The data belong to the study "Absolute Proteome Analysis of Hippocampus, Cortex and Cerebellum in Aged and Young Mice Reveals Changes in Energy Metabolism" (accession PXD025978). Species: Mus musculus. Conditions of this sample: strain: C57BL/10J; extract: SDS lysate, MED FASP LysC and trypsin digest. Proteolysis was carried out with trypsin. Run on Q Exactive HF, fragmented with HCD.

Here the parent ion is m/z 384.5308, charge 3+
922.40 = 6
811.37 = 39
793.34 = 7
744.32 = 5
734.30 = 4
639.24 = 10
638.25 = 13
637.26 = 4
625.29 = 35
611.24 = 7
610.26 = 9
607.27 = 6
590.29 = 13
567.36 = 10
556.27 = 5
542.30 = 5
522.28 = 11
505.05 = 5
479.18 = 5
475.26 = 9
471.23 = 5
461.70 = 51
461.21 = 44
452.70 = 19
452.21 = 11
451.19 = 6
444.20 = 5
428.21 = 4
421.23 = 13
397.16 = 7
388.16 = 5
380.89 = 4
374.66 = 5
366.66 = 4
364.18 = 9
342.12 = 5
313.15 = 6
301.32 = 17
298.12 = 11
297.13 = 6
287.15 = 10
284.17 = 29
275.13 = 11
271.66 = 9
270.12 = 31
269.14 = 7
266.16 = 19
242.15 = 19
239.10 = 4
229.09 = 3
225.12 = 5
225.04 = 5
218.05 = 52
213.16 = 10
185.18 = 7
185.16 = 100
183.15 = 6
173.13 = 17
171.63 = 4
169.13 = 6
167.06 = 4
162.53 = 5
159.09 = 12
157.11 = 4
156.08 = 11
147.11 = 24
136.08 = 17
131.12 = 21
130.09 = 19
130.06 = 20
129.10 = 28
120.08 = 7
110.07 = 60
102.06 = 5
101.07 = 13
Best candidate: VIQWCTHHK
Probability correct: 0.99
Also possible: none
Modifications: none
Calculated monoisotopic mass: 1150.5706 Da
Intensity explained: 53%
Bonds covered: 7 of 8
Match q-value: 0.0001
Protein: S-phase kinase-associated protein 1 (Skp1, Q9WTX5)
Location: 58-66
Organism: Mus musculus
Observed mass: 1150.571 Da
Residues the ladder does not order: V1-I2
Interpreted peaks:
101.07 → immonium Q
110.07 → immonium H
129.10 → y_1-H2O+
130.09 → y_1-NH3+
147.11 → y_1+
159.09 → immonium W
185.16 → a_2+
213.16 → b_2+
242.15 → int(IQ)
266.16 → y_2-H2O+
275.13 → int(HH)
284.17 → y_2+
313.15 → y_5++
342.12 → int(CTH)
421.23 → y_3+
461.21 → y_7-H2O++
461.70 → y_7-NH3++
479.18 → int(CTHH)
522.28 → y_4+
625.29 → y_5+
811.37 → y_6+
922.40 → y_7-NH3+